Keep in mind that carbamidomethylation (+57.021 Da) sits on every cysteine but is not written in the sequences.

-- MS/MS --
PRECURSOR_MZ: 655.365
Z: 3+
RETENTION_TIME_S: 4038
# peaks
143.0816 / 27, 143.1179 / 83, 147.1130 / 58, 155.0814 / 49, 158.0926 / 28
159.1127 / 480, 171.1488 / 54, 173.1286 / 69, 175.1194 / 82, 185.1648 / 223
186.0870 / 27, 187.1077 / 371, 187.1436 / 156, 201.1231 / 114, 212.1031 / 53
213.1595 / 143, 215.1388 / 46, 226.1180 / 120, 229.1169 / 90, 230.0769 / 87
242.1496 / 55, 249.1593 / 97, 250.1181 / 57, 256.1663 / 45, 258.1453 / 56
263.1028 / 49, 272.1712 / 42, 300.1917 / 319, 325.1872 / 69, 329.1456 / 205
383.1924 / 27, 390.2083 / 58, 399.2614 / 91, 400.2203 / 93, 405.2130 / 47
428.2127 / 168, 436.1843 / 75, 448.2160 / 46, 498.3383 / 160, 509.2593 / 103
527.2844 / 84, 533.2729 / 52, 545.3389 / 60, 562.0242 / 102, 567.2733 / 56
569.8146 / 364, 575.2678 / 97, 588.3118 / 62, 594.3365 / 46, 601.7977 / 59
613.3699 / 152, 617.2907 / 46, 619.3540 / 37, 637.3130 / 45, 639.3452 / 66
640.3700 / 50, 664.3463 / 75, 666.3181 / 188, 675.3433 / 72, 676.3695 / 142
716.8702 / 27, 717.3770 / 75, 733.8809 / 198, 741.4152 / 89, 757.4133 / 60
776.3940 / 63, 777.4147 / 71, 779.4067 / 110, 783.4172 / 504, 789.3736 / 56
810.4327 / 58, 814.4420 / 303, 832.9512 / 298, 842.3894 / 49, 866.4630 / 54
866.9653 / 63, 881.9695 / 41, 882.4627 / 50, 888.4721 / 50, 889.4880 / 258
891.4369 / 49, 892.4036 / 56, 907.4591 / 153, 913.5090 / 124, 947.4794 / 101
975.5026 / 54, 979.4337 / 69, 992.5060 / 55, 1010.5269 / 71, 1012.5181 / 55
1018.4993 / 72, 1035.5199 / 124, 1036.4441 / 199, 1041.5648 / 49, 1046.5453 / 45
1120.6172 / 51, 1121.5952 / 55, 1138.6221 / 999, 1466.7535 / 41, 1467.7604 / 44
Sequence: SVIVVDNVPQVGPDRLEK
Confidence in the match: secure
Chemical formula: C86H146N24O28 | Monoisotopic mass: 1963.0738 Da | Cleavages seen: 13 of 17 | Protein match: Eukaryotic translation initiation factor 3 subunit B (EIF3B, P55884) | Order not fixed by the main ion series: S1-V2, P13-D14, R15-E17
Fragment assignments:
y1 +K 147.1130
y4 +RLE 545.3389
y6 +PD 757.4133
y7 +G 814.4420
y8 +V 913.5090
y9 +Q 1041.5648
y10 +P 1138.6221
y10^2 569.8146
y11^2 +V 619.3540
y12^2 +N 676.3695
y13 +D 1466.7535
y13^2 733.8809
y14^2 +V 783.4172
y15^2 +V 832.9512
y16^2 +I 889.4880
b2 +SV 187.1077
b3 +I 300.1917
b4 +V 399.2614
y2-H2O 258.1453
y10-H2O 1120.6172
y10-NH3 1121.5952
a2 159.1127
int GP 155.0814
int VI-CO 185.1648
int VI 213.1595
int PQ 226.1180
int DN 230.0769
int VPQ 325.1872
int VDN 329.1456
int VVDN 428.2127
y13 iso1 1467.7604

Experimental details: This one is from Homo sapiens. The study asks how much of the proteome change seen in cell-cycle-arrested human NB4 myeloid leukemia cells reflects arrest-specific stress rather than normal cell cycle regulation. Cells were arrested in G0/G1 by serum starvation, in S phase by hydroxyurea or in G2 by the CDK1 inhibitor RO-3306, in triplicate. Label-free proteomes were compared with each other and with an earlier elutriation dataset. Recorded for this sample: strain: NB4; material: cells; medium: RPMI-1640; method: label-free nanoLC-MS/MS, Q Exactive, Top10 HCD. The technique used to fragment the peptides was HCD.